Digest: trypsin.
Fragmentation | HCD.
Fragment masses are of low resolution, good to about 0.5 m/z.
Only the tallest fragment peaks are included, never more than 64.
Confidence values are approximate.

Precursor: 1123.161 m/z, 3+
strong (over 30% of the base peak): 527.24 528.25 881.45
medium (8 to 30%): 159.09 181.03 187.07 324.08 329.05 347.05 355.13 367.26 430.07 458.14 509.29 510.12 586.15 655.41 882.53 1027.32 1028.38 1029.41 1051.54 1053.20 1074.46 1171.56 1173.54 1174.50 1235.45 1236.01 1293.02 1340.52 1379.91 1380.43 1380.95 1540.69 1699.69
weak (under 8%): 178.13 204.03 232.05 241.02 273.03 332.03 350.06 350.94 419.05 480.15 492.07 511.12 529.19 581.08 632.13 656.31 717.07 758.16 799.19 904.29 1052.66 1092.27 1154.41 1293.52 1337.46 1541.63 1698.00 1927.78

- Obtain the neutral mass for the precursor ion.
  3366.461 Da, obtained as 3 × (m/z − 1.00728).

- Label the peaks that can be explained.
  527.24 -> y5, 881.45 -> y8, 528.25 -> y5 isotope, 882.53 -> y8 isotope, 1540.69 -> y14, 655.41 -> y6, 1051.54 -> y10, 510.12 -> b4, 159.09 -> a2, 187.07 -> b2, 1236.01 -> y24(2+), 1171.56 -> y22(2+), 1380.43 -> y27(2+), 509.29 -> y5-H2O, 1340.52 -> y12, 430.07 -> y4, 1293.52 -> y25(2+), 1541.63 -> y14 isotope, 656.31 -> y6 isotope, 1052.66 -> y10 isotope, 332.03 -> b3-H2O, 350.06 -> b3, 511.12 -> b4 isotope, 492.07 -> b4-H2O

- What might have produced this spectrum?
  SVYC(cam)VSSDGASAQEAAEDAEC(cam)EGLPEKPPGTR, probability 99%

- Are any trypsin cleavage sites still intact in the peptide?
  No missed cleavages.

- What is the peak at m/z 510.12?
  m/z 510.12 is b4: the first 4 residues (SVYC), charge 1+.

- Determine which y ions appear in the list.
  y4, y5, y6, y8, y10, y12, y14, y22, y24, y25 and y27.